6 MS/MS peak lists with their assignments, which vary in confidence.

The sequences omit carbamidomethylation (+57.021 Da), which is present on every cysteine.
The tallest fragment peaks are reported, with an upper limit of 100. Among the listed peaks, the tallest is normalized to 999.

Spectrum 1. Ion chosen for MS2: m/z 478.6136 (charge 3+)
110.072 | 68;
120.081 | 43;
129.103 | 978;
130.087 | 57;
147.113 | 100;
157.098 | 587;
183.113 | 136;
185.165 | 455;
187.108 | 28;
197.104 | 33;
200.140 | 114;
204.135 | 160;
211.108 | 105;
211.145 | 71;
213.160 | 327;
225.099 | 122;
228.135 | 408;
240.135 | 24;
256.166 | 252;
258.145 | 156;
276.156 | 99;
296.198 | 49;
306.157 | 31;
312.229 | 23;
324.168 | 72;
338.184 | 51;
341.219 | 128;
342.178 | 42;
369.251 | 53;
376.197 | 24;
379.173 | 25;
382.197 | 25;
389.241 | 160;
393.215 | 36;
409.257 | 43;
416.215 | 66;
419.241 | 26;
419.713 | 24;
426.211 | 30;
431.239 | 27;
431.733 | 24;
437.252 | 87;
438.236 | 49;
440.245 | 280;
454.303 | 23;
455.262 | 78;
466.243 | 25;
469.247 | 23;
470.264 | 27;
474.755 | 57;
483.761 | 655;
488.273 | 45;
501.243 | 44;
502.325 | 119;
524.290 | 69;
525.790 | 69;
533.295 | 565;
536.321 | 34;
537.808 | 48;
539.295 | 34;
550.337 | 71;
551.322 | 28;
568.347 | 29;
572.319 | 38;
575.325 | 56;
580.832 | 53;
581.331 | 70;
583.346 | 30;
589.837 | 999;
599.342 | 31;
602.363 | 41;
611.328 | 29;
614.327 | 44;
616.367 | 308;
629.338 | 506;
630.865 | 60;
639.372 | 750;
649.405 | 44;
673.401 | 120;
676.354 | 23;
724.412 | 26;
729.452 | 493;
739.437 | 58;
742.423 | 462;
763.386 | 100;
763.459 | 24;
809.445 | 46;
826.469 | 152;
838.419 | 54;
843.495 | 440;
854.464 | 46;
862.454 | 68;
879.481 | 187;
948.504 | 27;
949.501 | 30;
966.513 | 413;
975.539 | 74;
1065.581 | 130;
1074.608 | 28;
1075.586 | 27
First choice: (ac)-IVLVSHLGRPDGK selected as M+1 (99%)
Share of listed intensity explained: 60%
Backbone bonds with an ion: 11 of 12
Peak assignments:
- 110.072: immonium H
- 129.103: y1-H2O
- 130.087: y1-NH3
- 147.113: y1
- 185.165: VL-CO internal
- 187.108: y2-NH3
- 197.104: SH-CO internal
- 204.135: y2
- 213.160: VL internal
- 225.099: SH internal
- 306.157: VSH-H2O internal
- 312.229: VLV internal
- 324.168: VSH internal
- 338.184: SHL internal
- 416.215: y4
- 426.211: GRPD internal
- 431.239: y8-H2O^2+
- 431.733: y8-NH3^2+
- 437.252: LVSH internal
- 440.245: y8^2+
- 474.755: y9-H2O^2+
- 483.761: y9^2+
- 524.290: y10-H2O^2+
- 533.295: y10^2+
- 572.319: y5
- 580.832: y11-H2O^2+
- 581.331: y11-H2O^2+ isotope
- 589.837: y11^2+
- 611.328: y6-H2O
- 629.338: y6
- 639.372: y12^2+
- 673.401: b6-H2O
- 724.412: y7-H2O
- 742.423: y7
- 862.454: y8-NH3
- 879.481: y8
- 948.504: y9-H2O
- 949.501: y9-H2O isotope
- 966.513: y9
- 1065.581: y10

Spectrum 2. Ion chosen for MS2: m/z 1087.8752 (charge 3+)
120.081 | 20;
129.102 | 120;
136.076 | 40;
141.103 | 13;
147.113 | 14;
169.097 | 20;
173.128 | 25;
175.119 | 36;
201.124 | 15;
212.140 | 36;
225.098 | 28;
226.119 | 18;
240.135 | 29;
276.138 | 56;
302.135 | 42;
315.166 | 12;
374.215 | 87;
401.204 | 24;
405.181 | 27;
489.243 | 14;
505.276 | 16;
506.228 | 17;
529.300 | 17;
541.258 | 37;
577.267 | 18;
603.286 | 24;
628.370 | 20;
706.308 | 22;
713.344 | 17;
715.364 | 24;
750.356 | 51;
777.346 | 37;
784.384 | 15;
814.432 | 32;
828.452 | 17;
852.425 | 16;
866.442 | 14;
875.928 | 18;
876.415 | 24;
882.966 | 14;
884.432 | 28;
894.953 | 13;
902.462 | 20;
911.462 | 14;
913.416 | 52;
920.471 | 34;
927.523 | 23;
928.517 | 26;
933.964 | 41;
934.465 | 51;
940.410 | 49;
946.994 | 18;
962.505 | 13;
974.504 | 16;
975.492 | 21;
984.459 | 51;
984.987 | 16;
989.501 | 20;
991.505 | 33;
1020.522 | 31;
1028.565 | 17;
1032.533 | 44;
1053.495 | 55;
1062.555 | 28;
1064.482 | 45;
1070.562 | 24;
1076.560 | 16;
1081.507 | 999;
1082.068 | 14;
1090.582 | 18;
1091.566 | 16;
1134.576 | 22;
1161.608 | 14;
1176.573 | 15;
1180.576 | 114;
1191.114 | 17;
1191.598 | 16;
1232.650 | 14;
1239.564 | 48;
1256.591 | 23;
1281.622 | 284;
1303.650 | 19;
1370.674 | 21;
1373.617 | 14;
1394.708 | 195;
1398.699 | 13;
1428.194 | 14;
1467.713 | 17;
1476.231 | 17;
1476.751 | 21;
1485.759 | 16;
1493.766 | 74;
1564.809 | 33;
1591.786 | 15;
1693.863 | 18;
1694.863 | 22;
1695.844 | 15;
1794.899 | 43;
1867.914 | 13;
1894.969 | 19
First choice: M(ox)KETAEAYLGEKVTEAVITVPAYFNDAQR selected as M+1 (99%)
Share of listed intensity explained: 73%
Backbone bonds with an ion: 24 of 28
Peak assignments:
- 120.081: immonium F
- 136.076: immonium Y
- 141.103: PA-CO internal
- 169.097: PA internal
- 173.128: VT-CO internal
- 175.119: y1
- 201.124: VT internal
- 212.140: b2-CH4SO
- 276.138: b2
- 302.135: ETA internal
- 315.166: GEK internal
- 374.215: y3
- 401.204: VTEA internal
- 405.181: b3
- 489.243: y4
- 506.228: b4
- 541.258: y9^2+
- 577.267: b5
- 603.286: y5
- 706.308: b6
- 713.344: b7-CH4SO
- 750.356: y6
- 777.346: b7
- 784.384: b14^2+
- 876.415: b8-CH4SO
- 884.432: b16^2+
- 913.416: y7
- 933.964: b17^2+
- 934.465: b17^2+ isotope
- 940.410: b8
- 984.459: y8
- 989.501: b9-CH4SO
- 1053.495: b9
- 1064.482: y9-NH3
- 1081.507: y9
- 1180.576: y10
- 1239.564: b11
- 1281.622: y11
- 1303.650: b12-CH4SO
- 1394.708: y12
- 1476.751: y13-NH3
- 1493.766: y13
- 1564.809: y14
- 1693.863: y15
- 1694.863: y15 isotope
- 1695.844: y15 2nd isotope
- 1794.899: y16

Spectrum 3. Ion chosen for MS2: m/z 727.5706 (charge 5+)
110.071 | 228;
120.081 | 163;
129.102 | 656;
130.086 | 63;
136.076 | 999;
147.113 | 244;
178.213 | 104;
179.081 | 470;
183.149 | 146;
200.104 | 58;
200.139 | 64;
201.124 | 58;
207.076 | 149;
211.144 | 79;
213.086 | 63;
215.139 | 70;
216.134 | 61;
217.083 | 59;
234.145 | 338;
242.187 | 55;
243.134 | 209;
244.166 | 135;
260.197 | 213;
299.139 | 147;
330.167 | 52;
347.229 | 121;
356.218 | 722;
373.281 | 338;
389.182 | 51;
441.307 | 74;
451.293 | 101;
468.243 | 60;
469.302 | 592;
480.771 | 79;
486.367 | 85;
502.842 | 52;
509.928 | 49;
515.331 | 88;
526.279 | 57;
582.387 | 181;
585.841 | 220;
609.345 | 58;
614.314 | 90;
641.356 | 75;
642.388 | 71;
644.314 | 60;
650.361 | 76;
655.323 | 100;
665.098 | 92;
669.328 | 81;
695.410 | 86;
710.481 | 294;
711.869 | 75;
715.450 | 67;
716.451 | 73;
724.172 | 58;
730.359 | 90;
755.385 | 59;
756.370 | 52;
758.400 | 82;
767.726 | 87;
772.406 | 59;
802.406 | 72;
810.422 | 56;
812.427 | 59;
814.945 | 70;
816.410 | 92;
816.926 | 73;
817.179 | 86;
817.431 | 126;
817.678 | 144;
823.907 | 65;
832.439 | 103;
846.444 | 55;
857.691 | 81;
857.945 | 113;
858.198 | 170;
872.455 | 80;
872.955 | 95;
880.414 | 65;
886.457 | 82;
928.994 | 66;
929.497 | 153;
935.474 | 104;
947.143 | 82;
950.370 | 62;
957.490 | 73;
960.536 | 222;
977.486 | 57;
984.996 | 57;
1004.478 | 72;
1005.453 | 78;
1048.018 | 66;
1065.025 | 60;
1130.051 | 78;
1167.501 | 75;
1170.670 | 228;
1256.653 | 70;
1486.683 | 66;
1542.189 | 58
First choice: not identified

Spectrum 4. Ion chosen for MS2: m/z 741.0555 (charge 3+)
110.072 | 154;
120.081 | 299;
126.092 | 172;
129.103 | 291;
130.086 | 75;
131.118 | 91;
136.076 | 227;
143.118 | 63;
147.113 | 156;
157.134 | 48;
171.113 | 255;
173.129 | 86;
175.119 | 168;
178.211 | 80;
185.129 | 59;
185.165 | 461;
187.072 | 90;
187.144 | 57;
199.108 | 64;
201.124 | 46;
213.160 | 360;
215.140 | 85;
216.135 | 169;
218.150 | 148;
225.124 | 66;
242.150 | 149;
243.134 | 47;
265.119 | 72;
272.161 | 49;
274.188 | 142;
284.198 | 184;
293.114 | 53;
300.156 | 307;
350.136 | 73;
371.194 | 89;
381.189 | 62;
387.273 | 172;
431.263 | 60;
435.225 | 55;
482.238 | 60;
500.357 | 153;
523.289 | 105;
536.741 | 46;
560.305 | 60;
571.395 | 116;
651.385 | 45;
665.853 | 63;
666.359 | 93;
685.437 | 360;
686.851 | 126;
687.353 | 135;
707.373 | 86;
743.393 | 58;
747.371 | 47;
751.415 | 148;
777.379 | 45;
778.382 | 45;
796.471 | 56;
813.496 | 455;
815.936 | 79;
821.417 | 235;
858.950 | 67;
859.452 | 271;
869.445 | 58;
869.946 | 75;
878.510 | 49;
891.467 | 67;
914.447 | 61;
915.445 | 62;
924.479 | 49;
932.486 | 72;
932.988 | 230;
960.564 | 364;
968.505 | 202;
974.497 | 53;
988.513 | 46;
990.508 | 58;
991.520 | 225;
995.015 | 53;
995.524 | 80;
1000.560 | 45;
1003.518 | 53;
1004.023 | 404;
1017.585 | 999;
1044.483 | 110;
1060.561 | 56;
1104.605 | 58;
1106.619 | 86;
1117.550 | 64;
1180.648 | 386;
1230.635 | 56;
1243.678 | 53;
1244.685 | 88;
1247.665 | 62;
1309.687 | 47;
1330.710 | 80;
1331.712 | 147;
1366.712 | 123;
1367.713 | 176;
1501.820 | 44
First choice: no reliable match

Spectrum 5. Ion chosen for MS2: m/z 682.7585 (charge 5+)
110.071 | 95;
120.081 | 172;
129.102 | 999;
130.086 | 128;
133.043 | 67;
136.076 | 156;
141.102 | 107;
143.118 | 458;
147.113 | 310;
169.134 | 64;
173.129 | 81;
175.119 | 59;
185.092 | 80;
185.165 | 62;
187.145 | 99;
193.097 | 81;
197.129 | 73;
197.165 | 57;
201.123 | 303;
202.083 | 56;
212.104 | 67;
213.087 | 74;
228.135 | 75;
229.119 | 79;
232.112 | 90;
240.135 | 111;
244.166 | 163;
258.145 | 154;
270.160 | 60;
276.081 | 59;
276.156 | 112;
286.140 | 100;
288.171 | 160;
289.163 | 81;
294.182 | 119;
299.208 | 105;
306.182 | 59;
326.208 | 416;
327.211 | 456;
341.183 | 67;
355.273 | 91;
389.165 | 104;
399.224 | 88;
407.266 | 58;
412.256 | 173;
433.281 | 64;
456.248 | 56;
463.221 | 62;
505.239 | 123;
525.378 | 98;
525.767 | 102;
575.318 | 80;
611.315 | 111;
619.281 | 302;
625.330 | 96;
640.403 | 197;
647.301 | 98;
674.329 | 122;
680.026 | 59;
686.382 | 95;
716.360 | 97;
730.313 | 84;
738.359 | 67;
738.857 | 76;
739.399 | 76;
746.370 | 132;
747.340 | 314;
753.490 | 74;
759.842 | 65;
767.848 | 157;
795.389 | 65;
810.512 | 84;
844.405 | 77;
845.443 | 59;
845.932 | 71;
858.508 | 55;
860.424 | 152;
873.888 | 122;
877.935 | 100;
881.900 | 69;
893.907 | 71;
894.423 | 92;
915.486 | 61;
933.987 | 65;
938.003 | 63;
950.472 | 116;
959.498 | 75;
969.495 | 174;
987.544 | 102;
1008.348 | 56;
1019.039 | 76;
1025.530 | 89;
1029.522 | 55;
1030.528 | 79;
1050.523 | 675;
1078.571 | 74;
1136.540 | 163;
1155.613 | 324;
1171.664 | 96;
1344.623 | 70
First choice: KIIGIDLGTTNSCVAIM(ox)EHGKPVVIQNSEGGR (99%)
Share of listed intensity explained: 22%
Backbone bonds with an ion: 17 of 31
Peak assignments:
- 110.071: immonium H
- 133.043: immonium C(cam)
- 169.134: b3-H2O^2+
- 175.119: y1
- 286.140: GID internal
- 289.163: y3
- 355.273: b3
- 399.224: IGID internal
- 505.239: y5
- 525.378: b5
- 619.281: y6
- 640.403: b6
- 730.313: y7-NH3
- 739.399: y14^2+
- 747.340: y7
- 753.490: b7
- 810.512: b8
- 860.424: y8
- 933.987: y17^2+
- 959.498: y9
- 969.495: y18^2+
- 1019.039: y19^2+
- 1155.613: y11

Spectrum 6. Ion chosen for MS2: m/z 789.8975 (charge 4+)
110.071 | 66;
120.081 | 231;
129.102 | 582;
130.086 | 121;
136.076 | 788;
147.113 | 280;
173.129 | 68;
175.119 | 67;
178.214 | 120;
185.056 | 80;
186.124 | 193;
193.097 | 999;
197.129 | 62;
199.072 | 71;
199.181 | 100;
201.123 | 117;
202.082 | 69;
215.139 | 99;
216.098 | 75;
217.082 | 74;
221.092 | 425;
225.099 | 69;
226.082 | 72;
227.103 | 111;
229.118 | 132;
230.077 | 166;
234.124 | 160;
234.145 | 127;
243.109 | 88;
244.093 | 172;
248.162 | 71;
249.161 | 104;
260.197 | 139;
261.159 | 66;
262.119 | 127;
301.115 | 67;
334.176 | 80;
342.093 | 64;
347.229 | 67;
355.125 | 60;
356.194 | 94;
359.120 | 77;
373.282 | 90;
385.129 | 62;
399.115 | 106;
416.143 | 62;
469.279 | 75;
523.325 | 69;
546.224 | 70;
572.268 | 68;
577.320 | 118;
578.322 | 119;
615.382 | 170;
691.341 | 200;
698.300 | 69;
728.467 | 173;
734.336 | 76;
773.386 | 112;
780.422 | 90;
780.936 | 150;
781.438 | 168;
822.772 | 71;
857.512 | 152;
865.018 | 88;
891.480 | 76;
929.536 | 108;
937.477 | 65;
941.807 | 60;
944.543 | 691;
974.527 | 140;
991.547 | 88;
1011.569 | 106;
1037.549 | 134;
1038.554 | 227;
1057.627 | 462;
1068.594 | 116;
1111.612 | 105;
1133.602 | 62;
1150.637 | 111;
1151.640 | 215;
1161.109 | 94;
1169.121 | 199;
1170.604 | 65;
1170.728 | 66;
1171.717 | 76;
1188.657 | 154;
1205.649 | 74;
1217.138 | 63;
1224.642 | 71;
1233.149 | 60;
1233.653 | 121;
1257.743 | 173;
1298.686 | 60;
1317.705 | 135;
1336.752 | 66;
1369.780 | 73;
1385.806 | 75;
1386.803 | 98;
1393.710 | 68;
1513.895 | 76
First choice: GYLDNEGAN(deam)SNYESKKQSILSELNQLLK (55%); or GYLDNEGANSN(deam)YESKKQSILSELNQLLK (35%)
Same sequence; the site is what is uncertain.
Peak assignments (first sequence):
- 129.102: y1-H2O
- 130.086: y1-NH3
- 136.076: immonium Y
- 147.113: y1
- 173.129: SI-CO internal
- 193.097: a2
- 199.072: ES-H2O internal
- 201.123: SI internal
- 202.082: SN internal
- 216.098: QS internal
- 217.082: ES internal
- 221.092: b2
- 226.082: NE-H2O internal
- 229.118: LD internal
- 230.077: DN internal
- 243.109: NQ internal
- 244.093: NE internal
- 260.197: y2
- 301.115: NEG internal
- 334.176: b3
- 356.194: LNQ internal
- 359.120: DNE internal
- 373.282: y3
- 416.143: DNEG internal
- 469.279: LNQL internal
- 546.224: b5-NH3
- 615.382: y5
- 728.467: y6
- 857.512: y7
- 865.018: y15^2+
- 929.536: y16^2+
- 941.807: y25^3+
- 944.543: y8
- 1057.627: y9
- 1111.612: y19^2+
- 1169.121: y20^2+
- 1224.642: y22-NH3^2+
- 1233.149: y22^2+
- 1233.653: y22^2+ isotope
- 1257.743: y11
- 1385.806: y12
- 1386.803: y12 isotope
- 1513.895: y13

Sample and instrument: Species: Borreliella burgdorferi. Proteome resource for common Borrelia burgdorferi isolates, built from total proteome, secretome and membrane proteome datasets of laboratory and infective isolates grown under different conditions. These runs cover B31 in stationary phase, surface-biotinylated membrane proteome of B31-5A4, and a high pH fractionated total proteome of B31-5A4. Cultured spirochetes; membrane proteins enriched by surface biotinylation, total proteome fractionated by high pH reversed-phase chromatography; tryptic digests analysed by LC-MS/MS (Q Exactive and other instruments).